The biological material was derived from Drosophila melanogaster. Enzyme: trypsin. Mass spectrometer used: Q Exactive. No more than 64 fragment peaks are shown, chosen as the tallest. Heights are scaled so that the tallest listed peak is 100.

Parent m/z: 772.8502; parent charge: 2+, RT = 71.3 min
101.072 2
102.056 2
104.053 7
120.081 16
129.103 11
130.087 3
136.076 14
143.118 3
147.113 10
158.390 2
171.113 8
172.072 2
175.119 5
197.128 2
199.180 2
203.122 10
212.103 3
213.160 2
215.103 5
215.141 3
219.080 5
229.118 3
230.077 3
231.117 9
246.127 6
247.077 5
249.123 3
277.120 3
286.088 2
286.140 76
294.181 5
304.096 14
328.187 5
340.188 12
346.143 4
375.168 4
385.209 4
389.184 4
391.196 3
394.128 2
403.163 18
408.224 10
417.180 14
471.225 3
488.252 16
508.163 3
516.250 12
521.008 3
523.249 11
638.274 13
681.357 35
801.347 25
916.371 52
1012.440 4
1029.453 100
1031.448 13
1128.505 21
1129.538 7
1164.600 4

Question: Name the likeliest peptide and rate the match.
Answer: LGDMVIDYDDNFK (very high, 99%)

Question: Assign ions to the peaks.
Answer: 147.113 is y1 +K, 294.181 is y2 +F, 408.224 is y3 +N, 523.249 is y4 +D, 638.274 is y5 +D, 801.347 is y6 +Y, 916.371 is y7 +D, 1029.453 is y8 +I, 171.113 is b2 +LG, 286.140 is b3 +D, 417.180 is b4 +M, 516.250 is b5 +V, 129.103 is y1-H2O, 130.087 is y1-NH3, 391.196 is y3-NH3, 143.118 is a2, 389.184 is a4, 488.252 is a5, 203.122 is internal-MV-CO, 213.160 is internal-VI, 219.080 is internal-DM-CO, 229.118 is internal-ID, 230.077 is internal-DN, 231.117 is internal-MV, 247.077 is internal-DM, 304.096 is internal-GDM, 328.187 is internal-VID, 346.143 is internal-DMV, 394.128 is internal-DYD, 403.163 is internal-GDMV, 104.053 is imm(M), 120.081 is imm(F), 136.076 is imm(Y)

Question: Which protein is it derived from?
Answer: Dynein heavy chain at 16F (Dhc16F, Q9VWZ3), residues 3089 to 3101.